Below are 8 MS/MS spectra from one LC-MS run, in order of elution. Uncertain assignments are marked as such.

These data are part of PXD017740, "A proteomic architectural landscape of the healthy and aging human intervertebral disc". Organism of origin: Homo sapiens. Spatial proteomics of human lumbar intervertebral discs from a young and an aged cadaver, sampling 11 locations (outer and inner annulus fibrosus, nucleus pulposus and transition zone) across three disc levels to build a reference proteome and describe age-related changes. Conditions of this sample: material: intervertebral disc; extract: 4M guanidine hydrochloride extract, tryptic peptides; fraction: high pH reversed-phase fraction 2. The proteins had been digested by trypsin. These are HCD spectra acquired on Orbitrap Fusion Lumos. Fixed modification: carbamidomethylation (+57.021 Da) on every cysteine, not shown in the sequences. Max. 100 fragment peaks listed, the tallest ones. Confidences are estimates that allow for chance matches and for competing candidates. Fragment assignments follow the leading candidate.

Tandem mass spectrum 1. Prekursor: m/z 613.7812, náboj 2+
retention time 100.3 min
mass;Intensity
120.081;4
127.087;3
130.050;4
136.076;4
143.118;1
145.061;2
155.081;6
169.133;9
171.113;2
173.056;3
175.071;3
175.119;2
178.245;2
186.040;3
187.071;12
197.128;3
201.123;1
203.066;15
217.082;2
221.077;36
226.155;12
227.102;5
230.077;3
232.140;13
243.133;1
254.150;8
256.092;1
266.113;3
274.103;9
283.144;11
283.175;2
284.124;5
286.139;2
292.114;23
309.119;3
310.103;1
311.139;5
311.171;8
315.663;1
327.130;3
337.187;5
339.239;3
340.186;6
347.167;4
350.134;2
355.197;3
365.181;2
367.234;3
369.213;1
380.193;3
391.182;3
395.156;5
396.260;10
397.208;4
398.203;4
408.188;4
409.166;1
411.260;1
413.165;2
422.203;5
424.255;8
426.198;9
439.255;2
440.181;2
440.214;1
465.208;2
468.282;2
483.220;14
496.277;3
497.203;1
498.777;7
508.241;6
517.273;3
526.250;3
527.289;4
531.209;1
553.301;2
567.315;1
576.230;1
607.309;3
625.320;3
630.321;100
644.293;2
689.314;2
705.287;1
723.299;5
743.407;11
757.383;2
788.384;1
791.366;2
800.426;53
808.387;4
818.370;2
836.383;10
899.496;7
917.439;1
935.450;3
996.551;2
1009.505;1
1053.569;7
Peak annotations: y2 221.077 | y3 292.114 | y4 391.182 | b2 311.139 | b3 440.181 | b4 497.203 | b6 723.299 | b7 836.383 | b8 935.450 | y2-H2O 203.066 | y3-H2O 274.103 | b6-H2O 705.287 | b7-H2O 818.370 | b8-H2O 917.439 | a2 283.144 | a7 808.387 | int EGP-H2O 266.113 | int EGP 284.124 | int VAD 286.139 | int PEL 340.186 | int YEG 350.134 | int GPEL 397.208 | int EGPE 413.165 | int PELV 439.255 | int PELVAD 625.320 | immonium F 120.081 | immonium Y 136.076
Sequences that fit: {"FYEGPELVADS": "99%"}
Cleavages seen: 7 of 10 | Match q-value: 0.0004 | Protein match: Cartilage oligomeric matrix protein (COMP, P49747)

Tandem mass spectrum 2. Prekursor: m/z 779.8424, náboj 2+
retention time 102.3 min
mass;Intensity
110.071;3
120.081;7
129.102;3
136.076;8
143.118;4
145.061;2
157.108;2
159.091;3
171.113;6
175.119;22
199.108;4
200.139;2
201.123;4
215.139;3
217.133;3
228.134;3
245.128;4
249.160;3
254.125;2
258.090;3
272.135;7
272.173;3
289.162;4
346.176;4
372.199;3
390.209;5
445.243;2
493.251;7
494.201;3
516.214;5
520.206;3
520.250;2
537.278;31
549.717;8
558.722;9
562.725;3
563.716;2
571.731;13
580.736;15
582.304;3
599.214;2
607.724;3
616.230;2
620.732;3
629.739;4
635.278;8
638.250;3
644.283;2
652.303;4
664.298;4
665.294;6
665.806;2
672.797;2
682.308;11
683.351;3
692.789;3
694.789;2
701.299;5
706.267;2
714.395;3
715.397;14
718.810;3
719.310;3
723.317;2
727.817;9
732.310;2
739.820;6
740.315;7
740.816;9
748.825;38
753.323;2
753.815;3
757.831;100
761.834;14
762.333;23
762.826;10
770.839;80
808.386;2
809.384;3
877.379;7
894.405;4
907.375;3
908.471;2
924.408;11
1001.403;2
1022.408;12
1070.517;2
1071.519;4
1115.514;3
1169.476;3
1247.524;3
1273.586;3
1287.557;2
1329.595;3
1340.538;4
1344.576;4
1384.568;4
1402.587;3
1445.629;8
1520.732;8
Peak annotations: nothing assigned
Sequences that fit: not identified

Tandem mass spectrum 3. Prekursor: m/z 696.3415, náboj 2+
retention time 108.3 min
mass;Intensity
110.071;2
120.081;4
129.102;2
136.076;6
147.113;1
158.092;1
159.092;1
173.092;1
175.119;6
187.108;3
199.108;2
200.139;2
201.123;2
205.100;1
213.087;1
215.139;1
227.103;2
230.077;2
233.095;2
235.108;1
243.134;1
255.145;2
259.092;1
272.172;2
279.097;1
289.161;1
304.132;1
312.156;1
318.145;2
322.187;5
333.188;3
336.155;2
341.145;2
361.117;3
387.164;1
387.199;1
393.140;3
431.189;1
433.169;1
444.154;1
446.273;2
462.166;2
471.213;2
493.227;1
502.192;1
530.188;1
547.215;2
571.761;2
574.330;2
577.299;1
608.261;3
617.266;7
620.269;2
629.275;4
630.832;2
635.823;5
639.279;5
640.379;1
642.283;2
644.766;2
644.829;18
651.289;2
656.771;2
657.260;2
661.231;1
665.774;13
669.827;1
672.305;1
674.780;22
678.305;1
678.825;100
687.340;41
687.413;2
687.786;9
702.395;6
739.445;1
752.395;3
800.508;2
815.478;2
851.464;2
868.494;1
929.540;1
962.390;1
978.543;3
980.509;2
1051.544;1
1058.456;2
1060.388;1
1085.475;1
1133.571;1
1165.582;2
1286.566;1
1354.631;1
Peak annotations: y1 175.119 | y2 322.187 | y6 752.395 | y7 851.464 | y8 980.509 | y9 1051.544 | y10 1165.582 | b2 227.103 | b3 341.145 | y1-NH3 158.092 | a2 199.108 | precursor-H2O(2+) 687.340 | immonium F 120.081
Sequences that fit: {"PENAEVTLTDFR": "75%"}

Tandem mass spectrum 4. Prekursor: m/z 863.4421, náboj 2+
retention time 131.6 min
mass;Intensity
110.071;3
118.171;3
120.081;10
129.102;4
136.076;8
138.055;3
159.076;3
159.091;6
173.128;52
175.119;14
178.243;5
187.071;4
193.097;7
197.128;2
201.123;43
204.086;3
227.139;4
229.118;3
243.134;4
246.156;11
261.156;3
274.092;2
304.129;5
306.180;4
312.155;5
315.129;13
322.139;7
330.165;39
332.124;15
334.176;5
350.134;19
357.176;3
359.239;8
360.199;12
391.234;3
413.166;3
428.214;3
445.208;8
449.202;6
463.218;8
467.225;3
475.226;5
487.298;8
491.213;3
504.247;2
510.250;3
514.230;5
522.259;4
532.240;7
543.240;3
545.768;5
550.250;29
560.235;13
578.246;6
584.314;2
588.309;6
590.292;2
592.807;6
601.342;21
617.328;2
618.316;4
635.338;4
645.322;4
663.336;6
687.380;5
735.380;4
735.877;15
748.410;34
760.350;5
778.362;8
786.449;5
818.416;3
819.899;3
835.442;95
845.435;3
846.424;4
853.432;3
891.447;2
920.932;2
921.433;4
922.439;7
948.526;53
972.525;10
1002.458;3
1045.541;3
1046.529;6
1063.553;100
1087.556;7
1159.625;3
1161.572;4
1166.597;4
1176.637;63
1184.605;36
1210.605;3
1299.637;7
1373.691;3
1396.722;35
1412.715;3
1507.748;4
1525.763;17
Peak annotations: nothing assigned
Sequences that fit: unidentified

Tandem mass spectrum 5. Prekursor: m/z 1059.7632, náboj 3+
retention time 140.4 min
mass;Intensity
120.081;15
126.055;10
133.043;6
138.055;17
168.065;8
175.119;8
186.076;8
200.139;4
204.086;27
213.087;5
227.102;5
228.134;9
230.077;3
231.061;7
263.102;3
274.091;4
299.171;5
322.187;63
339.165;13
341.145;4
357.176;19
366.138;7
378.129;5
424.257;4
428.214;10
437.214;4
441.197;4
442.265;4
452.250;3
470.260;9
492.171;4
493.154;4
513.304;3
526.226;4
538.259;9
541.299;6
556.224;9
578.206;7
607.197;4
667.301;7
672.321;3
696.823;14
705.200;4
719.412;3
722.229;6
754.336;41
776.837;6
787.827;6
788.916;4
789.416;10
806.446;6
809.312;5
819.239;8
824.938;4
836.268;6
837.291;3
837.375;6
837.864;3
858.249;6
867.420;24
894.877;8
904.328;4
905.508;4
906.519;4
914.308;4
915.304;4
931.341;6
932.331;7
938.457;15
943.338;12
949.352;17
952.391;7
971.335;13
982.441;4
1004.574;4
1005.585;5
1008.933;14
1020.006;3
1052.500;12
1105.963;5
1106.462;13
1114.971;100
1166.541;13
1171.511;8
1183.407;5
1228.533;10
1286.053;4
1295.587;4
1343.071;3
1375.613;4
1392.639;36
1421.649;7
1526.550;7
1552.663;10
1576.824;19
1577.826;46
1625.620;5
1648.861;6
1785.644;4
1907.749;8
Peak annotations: y1 175.119 | y2 322.187 | y3 437.214 | y4 538.259 | y5 667.301 | y6 754.336 | y7 867.420 | y8 938.457 | y9 1052.500 | y10 1166.541 | y11 1295.587 | y12 1392.639 | y12(2+) 696.823 | y13 1552.663 | y13(2+) 776.837 | y15(2+) 894.877 | y16(2+) 952.391 | y17(2+) 1008.933 | y19(2+) 1114.971 | y20(2+) 1171.511 | y21(2+) 1228.533 | y22(2+) 1286.053 | y23(2+) 1343.071 | b2 231.061 | b3 378.129 | b4 493.154 | b5 607.197 | b6 722.229 | b7 836.268 | b8 949.352 | b13 1526.550 | b14 1625.620 | b15 1785.644 | y12-NH3 1375.613 | y19-H2O(2+) 1105.963 | y19-NH3(2+) 1106.462 | b6-NH3 705.200 | b7-NH3 819.239 | b8-H2O 931.341 | b8-NH3 932.331 | int NI-CO 200.139 | int PD 213.087 | int PE 227.102 | int NI 228.134 | int DN 230.077 | int DF 263.102 | int NAI 299.171 | int PEN 341.145 | int PDID 441.197 | int DFDN 492.171 | int PENNA 526.226 | int PDIDD[+21.9819] 578.206 | immonium F 120.081 | immonium C(cam) 133.043
Sequences that fit: {"DDFDNDNIPDIDDVCPENNAISETDFR with a sodium ion in place of a proton (+21.982 Da) (unlocalised)": "90%"}
Protein match: Thrombospondin-2 (THBS2, P35442)

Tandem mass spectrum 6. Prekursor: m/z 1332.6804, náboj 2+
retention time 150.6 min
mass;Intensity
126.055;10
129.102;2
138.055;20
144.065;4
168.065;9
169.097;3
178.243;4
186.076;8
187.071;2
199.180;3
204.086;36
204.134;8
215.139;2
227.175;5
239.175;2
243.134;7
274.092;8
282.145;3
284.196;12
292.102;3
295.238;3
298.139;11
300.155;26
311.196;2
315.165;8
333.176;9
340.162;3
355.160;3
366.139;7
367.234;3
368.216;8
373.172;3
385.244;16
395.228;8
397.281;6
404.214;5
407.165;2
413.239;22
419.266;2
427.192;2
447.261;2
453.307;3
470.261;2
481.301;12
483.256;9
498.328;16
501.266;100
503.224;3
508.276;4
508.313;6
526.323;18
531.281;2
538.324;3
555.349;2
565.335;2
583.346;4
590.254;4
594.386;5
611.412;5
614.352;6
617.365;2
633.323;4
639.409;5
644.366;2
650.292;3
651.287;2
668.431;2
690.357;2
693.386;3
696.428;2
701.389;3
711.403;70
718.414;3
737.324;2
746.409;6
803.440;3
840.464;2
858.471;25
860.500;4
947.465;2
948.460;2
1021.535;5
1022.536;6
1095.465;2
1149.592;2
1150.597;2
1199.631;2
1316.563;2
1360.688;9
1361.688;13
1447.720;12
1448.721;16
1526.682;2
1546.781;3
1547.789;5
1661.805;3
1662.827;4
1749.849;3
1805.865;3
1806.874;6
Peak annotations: y2 204.134 | y3 333.176 | y4 404.214 | y5 501.266 | y6 614.352 | y7 711.403 | y8 858.471 | y9 1021.535 | y10 1149.592 | y12 1360.688 | y13 1447.720 | y14 1546.781 | y15 1661.805 | y17 1805.865 | b2 243.134 | b3 300.155 | b4 413.239 | b5 526.323 | b6 639.409 | b7 696.428 | b17 1806.874 | y1-H2O 129.102 | y3-H2O 315.165 | y5-H2O 483.256 | y7-H2O 693.386 | y8-H2O 840.464 | b3-H2O 282.145 | b4-H2O 395.228 | b5-H2O 508.313 | b12-H2O 1199.631 | a2 215.139 | a4 385.244 | a5 498.328 | a6 611.412 | a7 668.431 | int PA 169.097 | int EG 187.071 | int LL-CO 199.180 | int LL 227.175 | int GLL 284.196 | int PAE 298.139 | int PNQ 340.162 | int PAEG 355.160 | int GLLL 397.281 | int SPNQ 427.192 | int LLGY 447.261 | int PNQY 503.224 | int PLPAE 508.276 | int PNQYF 650.292 | y9 iso1 1022.536 | y10 iso1 1150.597 | y12 iso1 1361.688 | y13 iso1 1448.721
Sequences that fit: {"LEGLLLGYGSN[+0.9840]VSPNQYFPLPAEGK": "60%", "LEGLLLGYGSNVSPN[+0.9840]QYFPLPAEGK": "35%"}
These differ only in where the modification sits.
Protein match: Target of Nesh-SH3 (ABI3BP, Q7Z7G0)

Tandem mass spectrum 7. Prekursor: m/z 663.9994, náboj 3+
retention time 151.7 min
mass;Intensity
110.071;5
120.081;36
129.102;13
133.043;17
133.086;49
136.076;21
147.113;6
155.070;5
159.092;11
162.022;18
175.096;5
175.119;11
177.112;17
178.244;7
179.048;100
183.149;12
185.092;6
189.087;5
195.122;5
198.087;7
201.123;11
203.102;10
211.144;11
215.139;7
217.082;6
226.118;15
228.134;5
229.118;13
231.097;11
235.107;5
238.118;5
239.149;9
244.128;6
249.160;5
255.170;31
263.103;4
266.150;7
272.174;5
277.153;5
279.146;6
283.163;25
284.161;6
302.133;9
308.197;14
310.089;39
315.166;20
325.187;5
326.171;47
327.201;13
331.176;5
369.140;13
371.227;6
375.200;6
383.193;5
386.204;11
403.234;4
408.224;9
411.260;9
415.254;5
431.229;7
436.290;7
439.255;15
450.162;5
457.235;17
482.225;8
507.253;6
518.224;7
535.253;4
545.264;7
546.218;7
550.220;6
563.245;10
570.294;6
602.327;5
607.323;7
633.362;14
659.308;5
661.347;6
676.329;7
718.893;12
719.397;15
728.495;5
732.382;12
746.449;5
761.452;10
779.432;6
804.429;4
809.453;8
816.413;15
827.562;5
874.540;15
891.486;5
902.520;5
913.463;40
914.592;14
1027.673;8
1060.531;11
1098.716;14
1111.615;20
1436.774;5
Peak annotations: y1 179.048 | y2 310.089 | b2 229.118 | b5 563.245 | b6 676.329 | b7 804.429 | b10 1111.615 | b13 1436.774 | b13(2+) 718.893 | b5-NH3 546.218 | b6-NH3 659.308 | a2 201.123 | a5 535.253 | int PPI 308.197 | int PLD 326.171 | int LKPP 436.290 | int IPLD 439.255 | int DGNY 450.162 | int PLDLM 570.294 | int PPIPLD 633.362 | immonium C(cam) 133.043 | immonium Y 136.076 | b13(2+) iso1 719.397
Sequences that fit: {"LDGNYLKPPIPLDLMMC": "99%"}
Cleavages seen: 8 of 16 | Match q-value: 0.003 | Protein match: Prolargin (PRELP, P51888)

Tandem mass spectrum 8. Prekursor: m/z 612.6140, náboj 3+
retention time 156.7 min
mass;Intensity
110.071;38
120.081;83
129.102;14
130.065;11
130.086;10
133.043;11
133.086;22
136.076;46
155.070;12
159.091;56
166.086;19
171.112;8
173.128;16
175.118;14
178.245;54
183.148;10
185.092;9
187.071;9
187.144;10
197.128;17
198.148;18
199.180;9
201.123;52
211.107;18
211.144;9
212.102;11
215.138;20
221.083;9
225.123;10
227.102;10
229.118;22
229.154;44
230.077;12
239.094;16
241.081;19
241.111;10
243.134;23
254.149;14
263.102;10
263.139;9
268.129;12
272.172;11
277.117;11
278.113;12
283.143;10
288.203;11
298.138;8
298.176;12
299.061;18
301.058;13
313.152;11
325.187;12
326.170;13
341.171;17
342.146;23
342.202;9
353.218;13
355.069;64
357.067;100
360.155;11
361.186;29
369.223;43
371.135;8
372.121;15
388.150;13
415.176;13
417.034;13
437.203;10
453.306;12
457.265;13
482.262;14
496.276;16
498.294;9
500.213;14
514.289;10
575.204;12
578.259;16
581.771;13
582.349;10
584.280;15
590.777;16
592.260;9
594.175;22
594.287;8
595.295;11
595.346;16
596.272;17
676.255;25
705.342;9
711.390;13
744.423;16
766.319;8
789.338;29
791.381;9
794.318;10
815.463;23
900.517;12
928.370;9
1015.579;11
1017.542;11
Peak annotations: y2 278.113 | y3 415.176 | y4 575.204 | y5 676.255 | y6 789.338 | b2 229.118 | b5 592.260 | b6 705.342 | b2-H2O 211.107 | a2 201.123 | immonium H 110.071 | immonium F 120.081 | immonium C(cam) 133.043
Sequences that fit: {"DLTDFLENVLTCHVC": "95%"}
Cleavages seen: 8 of 14 | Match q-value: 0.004 | Protein match: Collagen alpha-3(VI) chain (COL6A3, P12111)